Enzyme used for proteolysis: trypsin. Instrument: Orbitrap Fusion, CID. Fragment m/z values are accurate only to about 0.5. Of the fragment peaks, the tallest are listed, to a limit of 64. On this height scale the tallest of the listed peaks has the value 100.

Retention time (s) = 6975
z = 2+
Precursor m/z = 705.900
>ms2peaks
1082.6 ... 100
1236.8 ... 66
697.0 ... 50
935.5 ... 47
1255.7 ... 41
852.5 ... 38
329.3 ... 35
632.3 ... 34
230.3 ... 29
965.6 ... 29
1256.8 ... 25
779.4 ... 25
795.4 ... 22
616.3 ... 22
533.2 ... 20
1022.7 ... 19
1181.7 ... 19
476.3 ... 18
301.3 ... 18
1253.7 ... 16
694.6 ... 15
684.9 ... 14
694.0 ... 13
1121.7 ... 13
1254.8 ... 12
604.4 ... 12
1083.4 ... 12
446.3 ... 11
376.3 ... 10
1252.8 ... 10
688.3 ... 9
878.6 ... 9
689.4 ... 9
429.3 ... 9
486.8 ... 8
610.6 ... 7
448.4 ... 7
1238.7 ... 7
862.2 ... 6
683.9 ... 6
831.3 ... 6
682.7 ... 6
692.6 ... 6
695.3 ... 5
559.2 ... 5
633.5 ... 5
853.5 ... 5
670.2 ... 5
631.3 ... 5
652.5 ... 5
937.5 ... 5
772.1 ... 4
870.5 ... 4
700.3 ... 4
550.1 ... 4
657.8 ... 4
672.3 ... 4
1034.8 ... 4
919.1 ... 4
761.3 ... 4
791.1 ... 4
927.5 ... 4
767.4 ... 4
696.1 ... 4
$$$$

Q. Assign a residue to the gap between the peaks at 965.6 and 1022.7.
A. Observed difference: 57.1. Matching residue: glycine (G). Residue mass: 57.0.

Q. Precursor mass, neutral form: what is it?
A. The m/z less the proton mass (1.00728), all multiplied by 2, is 1409.785 Da.

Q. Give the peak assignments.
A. a1 at 301.3 | b1 at 329.3 | y4-NH3 at 429.3 | y4 at 446.3 | a2 at 448.4 | b2 at 476.3 | b3 at 533.2 | y5 at 559.2 | a4 at 604.4 | y6 at 616.3 | b4 at 632.3 | b4 M+1 at 633.5 | parent-H2O^2+ at 697.0 | y7-H2O at 761.3 | y7 at 779.4 | b5 at 795.4 | b6 at 852.5 | b6 M+1 at 853.5 | y8 at 878.6 | y9 at 935.5 | b7 at 965.6 | b8 at 1022.7 | y10 at 1082.6 | y10 M+1 at 1083.4 | b9 at 1121.7 | b10 at 1236.8

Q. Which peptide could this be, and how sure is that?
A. (tmt)-VFGVYGIGVDR - 99%

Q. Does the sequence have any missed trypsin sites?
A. None were missed.